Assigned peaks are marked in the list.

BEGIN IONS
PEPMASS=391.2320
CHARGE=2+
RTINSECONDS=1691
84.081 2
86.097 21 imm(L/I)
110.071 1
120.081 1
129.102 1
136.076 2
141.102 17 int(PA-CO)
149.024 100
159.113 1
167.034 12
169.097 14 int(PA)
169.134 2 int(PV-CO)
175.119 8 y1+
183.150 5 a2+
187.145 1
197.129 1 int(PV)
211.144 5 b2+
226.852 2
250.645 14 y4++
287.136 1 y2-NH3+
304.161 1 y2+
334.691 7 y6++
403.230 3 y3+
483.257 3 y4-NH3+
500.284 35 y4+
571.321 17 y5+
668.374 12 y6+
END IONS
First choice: LPAPVER
Probability correct: 0.99
Modifications: none | Molecular formula: C35H60N10O10 | Theoretical neutral mass: 780.4494 Da | Mass error: +0.1 ppm | Matched intensity: 57% | Species: Equus caballus | Order taken from the database: none

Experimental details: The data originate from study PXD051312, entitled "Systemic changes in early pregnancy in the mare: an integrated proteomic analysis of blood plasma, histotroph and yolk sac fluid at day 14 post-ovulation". Sample species: Equus caballus. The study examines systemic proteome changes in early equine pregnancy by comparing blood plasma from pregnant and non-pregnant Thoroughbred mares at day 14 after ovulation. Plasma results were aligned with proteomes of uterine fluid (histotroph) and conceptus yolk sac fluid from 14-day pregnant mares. Sample details: health: non-pregnant; time: day 14 post-ovulation. Digested with trypsin. Note that fragmentation was by HCD.